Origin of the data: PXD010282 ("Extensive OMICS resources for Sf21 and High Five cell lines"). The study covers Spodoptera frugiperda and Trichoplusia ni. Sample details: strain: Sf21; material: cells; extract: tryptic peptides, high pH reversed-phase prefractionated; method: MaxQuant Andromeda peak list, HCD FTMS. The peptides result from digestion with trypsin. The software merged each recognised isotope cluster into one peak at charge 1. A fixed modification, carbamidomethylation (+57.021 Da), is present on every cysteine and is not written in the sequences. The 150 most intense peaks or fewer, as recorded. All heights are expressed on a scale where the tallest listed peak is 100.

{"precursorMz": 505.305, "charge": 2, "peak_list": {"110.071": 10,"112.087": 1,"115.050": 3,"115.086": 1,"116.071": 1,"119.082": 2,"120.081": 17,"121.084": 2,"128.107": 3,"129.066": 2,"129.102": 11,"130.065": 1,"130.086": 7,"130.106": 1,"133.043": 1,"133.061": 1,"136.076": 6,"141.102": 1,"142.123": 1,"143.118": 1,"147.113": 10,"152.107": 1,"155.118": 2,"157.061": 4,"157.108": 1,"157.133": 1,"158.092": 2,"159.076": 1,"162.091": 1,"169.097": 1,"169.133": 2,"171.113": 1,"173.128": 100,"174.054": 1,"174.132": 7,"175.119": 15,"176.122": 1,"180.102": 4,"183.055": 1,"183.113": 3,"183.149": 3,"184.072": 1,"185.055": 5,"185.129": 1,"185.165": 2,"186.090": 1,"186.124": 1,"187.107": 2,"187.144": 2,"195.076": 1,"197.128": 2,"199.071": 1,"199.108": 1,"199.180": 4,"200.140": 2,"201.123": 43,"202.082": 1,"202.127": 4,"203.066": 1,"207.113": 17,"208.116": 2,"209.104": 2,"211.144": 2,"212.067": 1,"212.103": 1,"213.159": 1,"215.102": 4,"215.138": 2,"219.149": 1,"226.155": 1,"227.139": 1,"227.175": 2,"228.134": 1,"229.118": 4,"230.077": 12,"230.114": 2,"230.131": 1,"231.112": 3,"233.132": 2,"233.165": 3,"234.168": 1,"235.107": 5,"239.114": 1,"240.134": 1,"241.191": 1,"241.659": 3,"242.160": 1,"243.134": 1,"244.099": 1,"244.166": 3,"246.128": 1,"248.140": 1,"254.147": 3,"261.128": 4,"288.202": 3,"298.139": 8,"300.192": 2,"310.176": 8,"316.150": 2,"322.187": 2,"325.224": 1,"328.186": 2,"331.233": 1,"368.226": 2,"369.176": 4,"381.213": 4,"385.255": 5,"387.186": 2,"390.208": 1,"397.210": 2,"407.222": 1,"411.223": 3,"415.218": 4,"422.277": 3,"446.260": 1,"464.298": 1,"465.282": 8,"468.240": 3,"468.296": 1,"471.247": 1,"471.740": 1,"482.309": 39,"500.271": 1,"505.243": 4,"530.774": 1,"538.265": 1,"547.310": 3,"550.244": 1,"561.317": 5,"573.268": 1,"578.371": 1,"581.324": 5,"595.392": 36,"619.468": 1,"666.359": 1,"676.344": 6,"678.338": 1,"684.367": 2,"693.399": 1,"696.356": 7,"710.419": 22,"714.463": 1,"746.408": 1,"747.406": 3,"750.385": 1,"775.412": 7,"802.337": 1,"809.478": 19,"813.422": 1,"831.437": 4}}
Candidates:
1. SLVDLPPLR [99%]
Modifications: none
Elemental formula: C46H80N12O13
Measured neutral mass: 1008.595 Da
Residues the ladder does not order: S1-L2
Peak annotations:
* 112.087 = imm. R-NH3
* 157.108 = y1-H2O
* 158.092 = y1-NH3
* 173.128 = a2
* 174.132 = a2 iso1
* 175.119 = y1
* 176.122 = y1 iso1
* 183.113 = b2-H2O
* 183.149 = internal LP-CO
* 185.165 = internal LV-CO
* 187.107 = internal VD-CO
* 201.123 = b2
* 202.127 = b2 iso1
* 211.144 = internal LP
* 213.159 = internal LV
* 215.102 = internal VD
* 229.118 = internal DL
* 241.659 = y4^2
* 242.160 = y4^2 iso1
* 288.202 = y2
* 300.192 = b3
* 328.186 = internal LVD
* 368.226 = y3-NH3
* 385.255 = y3
* 397.210 = b4-H2O
* 415.218 = b4
* 464.298 = y4-H2O
* 465.282 = y4-NH3
* 482.309 = y4
* 578.371 = y5-NH3
* 595.392 = y5
* 693.399 = y6-NH3
* 710.419 = y6